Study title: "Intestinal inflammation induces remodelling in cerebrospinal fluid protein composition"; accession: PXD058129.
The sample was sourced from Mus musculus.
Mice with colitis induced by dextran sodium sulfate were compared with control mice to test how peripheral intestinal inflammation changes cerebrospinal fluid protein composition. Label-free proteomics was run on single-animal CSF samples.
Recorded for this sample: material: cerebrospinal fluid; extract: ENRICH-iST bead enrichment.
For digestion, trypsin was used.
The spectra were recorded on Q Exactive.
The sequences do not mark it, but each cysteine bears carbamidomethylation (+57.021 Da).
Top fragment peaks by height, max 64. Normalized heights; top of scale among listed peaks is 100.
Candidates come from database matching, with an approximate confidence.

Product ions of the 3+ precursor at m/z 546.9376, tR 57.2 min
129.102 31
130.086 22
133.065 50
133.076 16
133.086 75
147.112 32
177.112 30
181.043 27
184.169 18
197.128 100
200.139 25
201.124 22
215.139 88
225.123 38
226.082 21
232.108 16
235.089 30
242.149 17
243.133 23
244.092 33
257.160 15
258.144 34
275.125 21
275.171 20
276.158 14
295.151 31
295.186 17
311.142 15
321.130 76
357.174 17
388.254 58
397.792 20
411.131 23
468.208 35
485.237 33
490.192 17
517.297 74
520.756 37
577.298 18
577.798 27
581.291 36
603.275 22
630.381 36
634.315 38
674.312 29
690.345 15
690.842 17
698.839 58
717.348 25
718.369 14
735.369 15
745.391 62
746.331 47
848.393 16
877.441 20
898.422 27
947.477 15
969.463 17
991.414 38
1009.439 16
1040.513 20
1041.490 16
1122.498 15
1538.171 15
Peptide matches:
- ELENLAAMDLELQK plus a sodium ion in place of a proton (+21.982 Da), site not determined, 0.90
Protein: Secretogranin-1 (Chgb, P16014)
Residues: 655-668
Protein's organism: Mus musculus
Observed mass: 1637.791 Da
Annotation:
* 215.139 = a2
* 517.297 = y4
* 388.254 = y3
* 698.839 = y12++
* 634.315 = y11++
* 991.414 = b9-H2O
* 225.123 = b2-H2O
* 520.756 = y9++
* 630.381 = y5
* 581.291 = b5-H2O
* 468.208 = b4-H2O
* 258.144 = y2-NH3
* 485.237 = y8++
* 244.092 = internal EN
* 147.112 = y1
* 129.102 = y1-H2O
* 898.422 = y7
* 411.131 = internal AAMD(+21.98)
* 243.133 = b2
* 130.086 = y1-NH3
* 226.082 = internal EN-H2O
* 1040.513 = y9
* 275.171 = y2
* 577.298 = y10++
* 969.463 = y8
* 357.174 = internal LEN
* 242.149 = internal LQ
* 1009.439 = b9
* 257.160 = y2-H2O
* 1122.498 = b10